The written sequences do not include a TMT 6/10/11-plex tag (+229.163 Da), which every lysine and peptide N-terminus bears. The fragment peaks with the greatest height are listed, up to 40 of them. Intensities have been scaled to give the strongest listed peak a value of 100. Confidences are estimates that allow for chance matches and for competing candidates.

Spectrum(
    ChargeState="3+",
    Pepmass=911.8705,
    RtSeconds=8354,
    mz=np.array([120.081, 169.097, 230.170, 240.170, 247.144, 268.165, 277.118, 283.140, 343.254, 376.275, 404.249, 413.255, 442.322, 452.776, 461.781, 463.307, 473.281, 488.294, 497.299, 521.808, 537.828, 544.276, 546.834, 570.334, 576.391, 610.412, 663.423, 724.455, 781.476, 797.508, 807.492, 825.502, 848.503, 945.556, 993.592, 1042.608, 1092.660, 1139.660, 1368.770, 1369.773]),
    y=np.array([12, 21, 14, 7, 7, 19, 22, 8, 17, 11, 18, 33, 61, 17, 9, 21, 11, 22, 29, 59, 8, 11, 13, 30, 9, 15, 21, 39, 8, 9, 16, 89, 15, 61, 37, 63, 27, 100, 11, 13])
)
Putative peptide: LVPANTPAVFEILPPPGQSLSK
Confidence: secure
Other candidates: nothing close
Modifications: only the fixed ones | Elemental formula: C122[13C]8H211N27[15N]2O34 | Calculated mass: 2732.5882 Da | Explained intensity: 84% | Backbone bonds with an ion: 16 of 21 | Measured neutral mass: 2732.590 Da | Residues whose order the peaks leave open: P3-A4, P7-A8, F10-E11, G17-Q18
Peak annotations:
| m/z | ion |
|---|---|
| 376.28 | y1 |
| 463.31 | y2 |
| 576.39 | y3 |
| 663.42 | y4 |
| 848.50 | y6 |
| 945.56 | y7 |
| 473.28 | y7^2+ |
| 1042.61 | y8 |
| 521.81 | y8^2+ |
| 1139.66 | y9 |
| 570.33 | y9^2+ |
| 343.25 | b1 |
| 442.32 | b2 |
| 610.41 | b4 |
| 724.46 | b5 |
| 825.50 | b6 |
| 993.59 | b8 |
| 1092.66 | b9 |
| 1368.77 | b11 |
| 807.49 | b6-H2O |
| 797.51 | a6 |
| 169.10 | internal PA |
| 247.14 | internal VF |
| 268.17 | internal VPA |
| 277.12 | internal FE |
| 283.14 | internal PAN |
| 544.28 | internal PAVFE |
| 120.08 | immonium F |
| 230.17 | cleaved tag |
| 1369.77 | b11 isotope |

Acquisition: The specimen is from Drosophila melanogaster. Thoraces (50 per sample) homogenised in 8 M urea, LysC/trypsin digestion, TMT 10-plex labelling, pooled, basic pH reverse-phase fractionation, acidic pH C18 nanoLC-MS/MS on Orbitrap Fusion, data-dependent HCD. Experimental condition: run type: fraction series; strain: w1118; material: thorax (skeletal muscle), male; mixed conditions: age 1 week and 8 weeks; fraction: 9. Proteins were cut into peptides with trypsin. Note that the data were acquired on Orbitrap Fusion with HCD fragmentation.